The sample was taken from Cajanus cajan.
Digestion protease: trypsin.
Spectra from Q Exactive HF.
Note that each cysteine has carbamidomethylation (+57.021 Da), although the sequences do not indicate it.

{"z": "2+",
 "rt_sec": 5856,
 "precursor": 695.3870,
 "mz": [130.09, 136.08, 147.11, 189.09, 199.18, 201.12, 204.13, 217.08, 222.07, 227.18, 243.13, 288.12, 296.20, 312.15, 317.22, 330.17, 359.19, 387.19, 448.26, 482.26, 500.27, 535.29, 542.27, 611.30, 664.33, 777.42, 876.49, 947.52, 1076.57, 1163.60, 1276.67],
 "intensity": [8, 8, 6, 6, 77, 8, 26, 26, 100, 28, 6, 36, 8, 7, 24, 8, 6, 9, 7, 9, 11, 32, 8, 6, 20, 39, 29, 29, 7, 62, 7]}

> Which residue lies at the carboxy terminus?
Lysine, symbol K.

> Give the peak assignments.
y1 +K	147.11
y2 +G	204.13
y3 +I	317.22
y4 +M	448.26
y5 +S	535.29
y6 +E	664.33
y7 +L	777.42
y8 +V	876.49
y9 +A	947.52
y10 +E	1076.57
y11 +S	1163.60
y12 +L	1276.67
b2 +LL	227.18
y1-17	130.09
b3-18	296.20
a2	199.18
int SE-28	189.09
int LS	201.12
int SE	217.08
int LE	243.13
int SEA	288.12
int LSE-18	312.15
int LSE	330.17
int SEAV	387.19

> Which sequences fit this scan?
{"LLSEAVLESMIGK": "99%"}

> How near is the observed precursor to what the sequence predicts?
The calculated m/z is 695.3865, so the error is +0.7 ppm.

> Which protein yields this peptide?
Chalcone-flavonone isomerase family protein (KK1_031287, A0A151RX53), residues 208 to 220.

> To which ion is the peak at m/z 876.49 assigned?
The peak at m/z 876.49 is assigned to y8, which represents the last 8 residues (VLESMIGK), charge 1+.